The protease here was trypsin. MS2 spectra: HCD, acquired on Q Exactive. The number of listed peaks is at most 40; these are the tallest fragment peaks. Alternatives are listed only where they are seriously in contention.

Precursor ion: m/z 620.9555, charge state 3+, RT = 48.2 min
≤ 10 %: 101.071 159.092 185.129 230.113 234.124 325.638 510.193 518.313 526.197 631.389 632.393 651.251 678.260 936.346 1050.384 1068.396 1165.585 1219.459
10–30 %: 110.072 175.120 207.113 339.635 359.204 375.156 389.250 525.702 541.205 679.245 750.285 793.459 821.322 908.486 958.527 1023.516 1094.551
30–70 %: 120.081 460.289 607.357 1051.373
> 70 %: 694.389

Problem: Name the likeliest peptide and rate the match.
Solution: QDWEHAAN(+0.98)DVSFATIR, almost certain, 99%

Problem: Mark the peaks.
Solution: 694.389 y6+, 460.289 y4+, 607.357 y5+, 120.081 F immonium, 1051.373 b9-NH3+, 110.072 H immonium, 389.250 y3+, 793.459 y7+, 339.635 b5-H2O++, 1094.551 y10+, 750.285 b6-NH3+, 821.322 b7-NH3+, 175.120 y1+, 525.702 b9-H2O++, 679.245 b5-NH3+, 1023.516 y9+, 375.156 b6-H2O++, 908.486 y8+, 541.205 b4-H2O+, 526.197 b9-NH3++, 1165.585 y11+, 936.346 b8-NH3+, 159.092 W immonium, 101.071 a1+, 1068.396 b9+, 1050.384 b9-H2O+, 678.260 b5-H2O+

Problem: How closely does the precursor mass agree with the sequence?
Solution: Error in ppm: +0.4 (calculated m/z 620.9552).

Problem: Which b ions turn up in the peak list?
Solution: b9.

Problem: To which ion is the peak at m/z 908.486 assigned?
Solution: Assignment for m/z 908.486: y8+, i.e. the last 8 residues (DVSFATIR), charge 1+.